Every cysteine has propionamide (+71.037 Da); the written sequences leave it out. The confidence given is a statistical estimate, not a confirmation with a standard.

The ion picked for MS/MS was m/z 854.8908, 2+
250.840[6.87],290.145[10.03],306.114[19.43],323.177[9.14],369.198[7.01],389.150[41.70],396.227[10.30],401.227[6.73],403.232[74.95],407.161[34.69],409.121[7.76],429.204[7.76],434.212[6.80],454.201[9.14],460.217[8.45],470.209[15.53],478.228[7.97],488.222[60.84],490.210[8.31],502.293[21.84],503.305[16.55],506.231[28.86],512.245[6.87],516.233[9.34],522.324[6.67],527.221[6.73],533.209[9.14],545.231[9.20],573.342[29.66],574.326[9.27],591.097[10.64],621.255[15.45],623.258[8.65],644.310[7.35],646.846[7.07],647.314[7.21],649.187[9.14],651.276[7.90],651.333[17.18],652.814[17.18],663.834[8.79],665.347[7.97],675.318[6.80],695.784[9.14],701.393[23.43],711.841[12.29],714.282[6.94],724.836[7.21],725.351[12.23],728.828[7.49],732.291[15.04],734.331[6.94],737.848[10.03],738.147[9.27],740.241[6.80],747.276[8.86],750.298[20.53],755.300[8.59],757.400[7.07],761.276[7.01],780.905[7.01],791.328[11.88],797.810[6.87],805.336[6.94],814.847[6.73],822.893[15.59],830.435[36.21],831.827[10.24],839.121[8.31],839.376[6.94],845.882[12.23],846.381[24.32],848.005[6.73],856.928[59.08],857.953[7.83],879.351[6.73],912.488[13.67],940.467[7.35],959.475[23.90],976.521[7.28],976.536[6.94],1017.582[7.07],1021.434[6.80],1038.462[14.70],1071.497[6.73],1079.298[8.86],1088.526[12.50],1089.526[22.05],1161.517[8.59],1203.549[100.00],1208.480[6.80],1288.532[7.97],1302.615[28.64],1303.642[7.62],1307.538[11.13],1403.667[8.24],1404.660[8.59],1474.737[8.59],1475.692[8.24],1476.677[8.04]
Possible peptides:
#1 SM(+15.99)ATVDEEEQAVLDR [0.99]
Chemical formula: C68H113N19O30S
Calculated monoisotopic mass: 1707.7621 Da
Mass error: +2.9 ppm
Share of listed intensity explained: 50%
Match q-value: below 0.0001
Species: Homo sapiens
Neutral mass: 1707.767 Da
Peak labels: 290.145: y2; 306.114: b3; 389.150: b4-H2O; 403.232: y3; 407.161: b4; 488.222: b5-H2O; 502.293: y4; 506.231: b5; 573.342: y5; 621.255: b6; 701.393: y6; 732.291: b7-H2O; 737.848: y13 2+; 750.298: b7; 822.893: p-CH4SO 2+; 830.435: y7; 845.882: p-H2O 2+; 846.381: p-NH3 2+; 879.351: b8; 959.475: y8; 1071.497: y9-NH3; 1088.526: y9; 1203.549: y10; 1288.532: b12-H2O; 1302.615: y11; 1403.667: y12; 1404.660: y12 M+1

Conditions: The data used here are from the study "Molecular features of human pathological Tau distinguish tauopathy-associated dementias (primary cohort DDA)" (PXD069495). The sample was taken from Homo sapiens. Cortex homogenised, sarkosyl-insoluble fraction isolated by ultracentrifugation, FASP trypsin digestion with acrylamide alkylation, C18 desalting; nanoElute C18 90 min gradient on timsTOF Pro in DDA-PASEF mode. The sample: material: cerebral cortex; clinical group: Alzheimer disease; extract: sarkosyl-insoluble fraction. Digest: trypsin. The peptides were measured on timsTOF Pro.